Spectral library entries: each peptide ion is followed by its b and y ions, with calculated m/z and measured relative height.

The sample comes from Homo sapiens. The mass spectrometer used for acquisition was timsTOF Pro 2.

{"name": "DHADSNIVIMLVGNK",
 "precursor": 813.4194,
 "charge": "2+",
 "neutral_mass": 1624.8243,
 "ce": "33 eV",
 "peakList": [[253.093, 550, "b2"], [318.177, 999, "y3"], [324.130, 507, "b3"], [417.246, 623, "y4"], [439.157, 453, "b4"], [526.189, 469, "b5"], [530.330, 503, "y5"], [640.232, 476, "b6"], [661.370, 441, "y6"], [753.316, 414, "b7"], [774.454, 554, "y7"], [852.385, 360, "b8"], [873.523, 434, "y8"], [965.469, 453, "b9"], [986.607, 143, "y9"], [1096.509, 333, "b10"], [1100.650, 89, "y10"], [1187.682, 515, "y11"], [1302.709, 252, "y12"], [1308.662, 554, "b12"], [1373.746, 283, "y13"], [1479.726, 333, "b14"]]}

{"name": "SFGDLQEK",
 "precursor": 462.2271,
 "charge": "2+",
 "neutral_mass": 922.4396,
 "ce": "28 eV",
 "peakList": [[292.129, 751, "b3"], [404.214, 695, "y3"], [517.298, 384, "y4"], [632.325, 368, "y5"], [689.346, 999, "y6"]]}

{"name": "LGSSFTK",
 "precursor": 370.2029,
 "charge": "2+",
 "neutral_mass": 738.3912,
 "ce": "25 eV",
 "peakList": [[248.160, 696, "y2"], [395.229, 548, "y3"], [482.261, 561, "y4"], [569.293, 722, "y5"], [626.314, 999, "y6"]]}

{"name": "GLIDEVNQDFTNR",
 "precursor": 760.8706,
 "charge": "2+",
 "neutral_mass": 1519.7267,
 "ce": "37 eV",
 "peakList": [[390.210, 300, "y3"], [399.224, 503, "b4"], [528.266, 384, "b5"], [537.278, 440, "y4"], [627.335, 545, "b6"], [652.305, 719, "y5"], [741.378, 314, "b7"], [780.363, 852, "y6"], [894.406, 999, "y7"], [993.475, 293, "y8"], [1122.517, 217, "y9"], [1131.532, 272, "b10"], [1237.544, 950, "y10"], [1346.622, 370, "b12"], [1350.628, 300, "y11"]]}

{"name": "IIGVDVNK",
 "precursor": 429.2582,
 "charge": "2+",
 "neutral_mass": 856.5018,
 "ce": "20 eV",
 "peakList": [[284.197, 262, "b3"], [360.224, 362, "y3"], [475.251, 342, "y4"], [574.320, 231, "y5"], [631.341, 999, "y6"], [711.404, 340, "b7"], [744.425, 469, "y7"]]}